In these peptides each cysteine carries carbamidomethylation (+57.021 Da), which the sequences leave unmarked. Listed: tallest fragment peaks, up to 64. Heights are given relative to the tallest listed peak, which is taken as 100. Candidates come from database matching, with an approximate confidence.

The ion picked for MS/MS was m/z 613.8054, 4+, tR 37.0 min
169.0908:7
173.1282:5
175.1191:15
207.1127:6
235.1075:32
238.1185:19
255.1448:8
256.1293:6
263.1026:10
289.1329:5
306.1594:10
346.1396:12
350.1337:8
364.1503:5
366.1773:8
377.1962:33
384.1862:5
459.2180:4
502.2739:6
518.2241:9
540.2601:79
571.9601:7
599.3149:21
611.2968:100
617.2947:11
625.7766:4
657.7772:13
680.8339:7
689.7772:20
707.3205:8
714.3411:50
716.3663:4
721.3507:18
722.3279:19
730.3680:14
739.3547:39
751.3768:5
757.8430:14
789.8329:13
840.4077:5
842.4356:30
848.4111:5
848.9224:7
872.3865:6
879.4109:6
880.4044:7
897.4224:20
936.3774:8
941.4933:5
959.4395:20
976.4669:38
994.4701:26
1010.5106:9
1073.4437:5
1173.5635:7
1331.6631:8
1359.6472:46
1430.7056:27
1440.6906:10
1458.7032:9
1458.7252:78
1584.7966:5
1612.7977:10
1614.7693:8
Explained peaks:
y5	611.2968
y4	540.2601
b13	1458.7252
b6	714.3411
b12	1359.6472
y6	739.3547
y9-H2O	976.4669
y3	377.1962
internal-AY	235.1075
b7	842.4356
y9	994.4701
b5	599.3149
y8	897.4224
y6-NH3	722.3279
internal-PGT-H2O	238.1185
b13-NH3++	721.3507
y1	175.1191
internal-PAYGEV	617.2947
b15	1612.7977
y2	306.1594
internal-PAYGE	518.2241
a12	1331.6631
internal-YGE	350.1337
y8-NH3	880.4044
y8-H2O	879.4109
internal-PGT	256.1293
internal-AY-CO	207.1127
y2-NH3	289.1329
a15	1584.7966
internal-PGTQ	384.1862
y7	840.4077
Interpretation: VERVDDKPAYGEVPGTQAYAMR - 0.99
Modified residues: none | Molecular formula: C106H166N30O35S | Calculated monoisotopic mass: 2451.1853 Da | Mass error: +2.9 ppm | Matched intensity: 72%
Probable second peptide in the scan: DFTVSAM(ox)HGDM(ox)DQAQR (3+), giving b2 263.1026, b3 364.1503, y4 502.2739, y8 936.3774, y9 1073.4437

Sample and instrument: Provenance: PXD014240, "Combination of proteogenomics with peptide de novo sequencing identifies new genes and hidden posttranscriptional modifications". The sample was taken from Sordaria macrospora. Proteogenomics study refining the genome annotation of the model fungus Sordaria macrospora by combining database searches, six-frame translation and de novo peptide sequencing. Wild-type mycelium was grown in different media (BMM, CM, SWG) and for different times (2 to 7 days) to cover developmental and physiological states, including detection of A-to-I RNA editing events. Conditions of this sample: strain: R19027 (wild type); genotype: wild type; genome: PRJNA391581; material: mycelium; time: 7 days; medium: BMM liquid medium; method: trypsin digestion, pH 8. Proteins were cut into peptides with trypsin.